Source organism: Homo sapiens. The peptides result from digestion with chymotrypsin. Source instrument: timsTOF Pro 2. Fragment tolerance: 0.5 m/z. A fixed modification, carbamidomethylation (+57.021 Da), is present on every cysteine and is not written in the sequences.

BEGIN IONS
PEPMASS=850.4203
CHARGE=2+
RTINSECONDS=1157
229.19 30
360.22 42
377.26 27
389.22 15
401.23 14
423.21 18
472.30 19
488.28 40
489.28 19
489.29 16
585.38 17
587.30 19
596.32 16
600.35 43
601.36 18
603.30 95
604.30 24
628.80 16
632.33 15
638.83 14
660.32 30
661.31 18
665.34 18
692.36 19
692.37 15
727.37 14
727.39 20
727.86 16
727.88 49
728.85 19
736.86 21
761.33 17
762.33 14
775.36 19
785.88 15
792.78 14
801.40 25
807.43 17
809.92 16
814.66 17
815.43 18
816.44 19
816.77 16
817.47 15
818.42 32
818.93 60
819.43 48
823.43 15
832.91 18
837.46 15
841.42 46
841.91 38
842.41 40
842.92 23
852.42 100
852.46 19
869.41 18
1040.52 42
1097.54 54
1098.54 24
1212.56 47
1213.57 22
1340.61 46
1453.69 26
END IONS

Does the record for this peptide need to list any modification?
Yes, it has oxidation on M2.

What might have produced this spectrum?
* VM(ox)IQDGPQNTGADKPL, very high, 99%

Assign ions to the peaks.
y2 (229.19) | b3 (360.22) | y4 (472.30) | b4 (488.28) | b5-H2O (585.38) | y6 (600.35) | y6 iso1 (601.36) | b5 (603.30) | b5 iso1 (604.30) | a6 (632.33) | b6 (660.32) | y14++ or b14-H2O++ (727.37) | y8 (815.43) | precursor-H2O++ (841.42) | y10 (1040.52) | y11 (1097.54) | y11 iso1 (1098.54) | y12 (1212.56) | y12 iso1 (1213.57) | y13 (1340.61) | y14 or b14-H2O (1453.69)

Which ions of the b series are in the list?
b3, b4, b5 and b6.

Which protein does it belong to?
Far upstream element-binding protein 1 (FUBP1, Q96AE4), residues 220 to 235.